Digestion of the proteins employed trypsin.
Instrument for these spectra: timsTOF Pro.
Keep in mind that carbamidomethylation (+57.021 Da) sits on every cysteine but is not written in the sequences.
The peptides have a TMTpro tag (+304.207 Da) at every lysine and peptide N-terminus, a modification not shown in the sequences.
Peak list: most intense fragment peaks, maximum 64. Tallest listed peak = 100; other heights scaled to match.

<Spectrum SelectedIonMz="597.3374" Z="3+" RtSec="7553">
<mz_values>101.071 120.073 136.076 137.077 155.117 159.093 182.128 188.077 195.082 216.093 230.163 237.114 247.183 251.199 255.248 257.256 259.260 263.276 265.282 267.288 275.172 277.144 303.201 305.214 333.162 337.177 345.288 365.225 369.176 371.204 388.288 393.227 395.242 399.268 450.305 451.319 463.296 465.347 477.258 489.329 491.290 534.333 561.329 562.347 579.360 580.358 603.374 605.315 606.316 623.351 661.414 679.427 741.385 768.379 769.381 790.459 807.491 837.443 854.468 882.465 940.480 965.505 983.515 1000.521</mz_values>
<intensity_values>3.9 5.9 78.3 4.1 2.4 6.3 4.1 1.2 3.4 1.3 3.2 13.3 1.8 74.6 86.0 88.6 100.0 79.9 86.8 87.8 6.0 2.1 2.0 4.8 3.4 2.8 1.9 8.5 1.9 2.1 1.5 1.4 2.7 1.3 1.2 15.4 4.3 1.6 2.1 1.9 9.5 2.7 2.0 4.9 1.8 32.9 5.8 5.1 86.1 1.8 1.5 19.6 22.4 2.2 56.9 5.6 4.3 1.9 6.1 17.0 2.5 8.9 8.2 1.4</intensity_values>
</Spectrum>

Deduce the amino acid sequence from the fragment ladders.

In neutral form, the 3+ precursor at m/z 597.3374 has a mass of 1788.990 Da.

y ladder as read from the C-terminus, with water plus a proton (19.018) as the base:
y1 451.319: +432.301 = K(+304.21)
y2 580.358: +129.039 = E
y3 679.427: +99.069 = V
y4 807.491: +128.064 = Q
Last y ion to whole peptide (MH+): 982.51 = unidentified residues

The b series is read from the N-terminus and starts from a proton (1.007):
b1 491.290: +490.283 = W with the terminal +304.21
b2 606.316: +115.026 = D
b3 769.381: +163.065 = Y
b4 882.465: +113.084 = L/I
b5 983.515: +101.050 = T

The matching peptide is WDYLTQVEK; 1788.991 Da is its calculated mass. The masses do not tell L from I, so that choice is not read from the ladders.

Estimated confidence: very strong
Fragment annotation: 101.071 (imm. Q), 136.076 (imm. Y), 159.093 (imm. W), 305.214 (intact tag), 395.242 (y4-H2O 2+), 451.319 (y1), 463.296 (a1), 491.290 (b1), 562.347 (y2-H2O), 580.358 (y2), 606.316 (b2), 661.414 (y3-H2O), 679.427 (y3), 741.385 (a3), 769.381 (b3), 790.459 (y4-NH3), 807.491 (y4), 854.468 (a4), 882.465 (b4), 965.505 (b5-H2O), 983.515 (b5)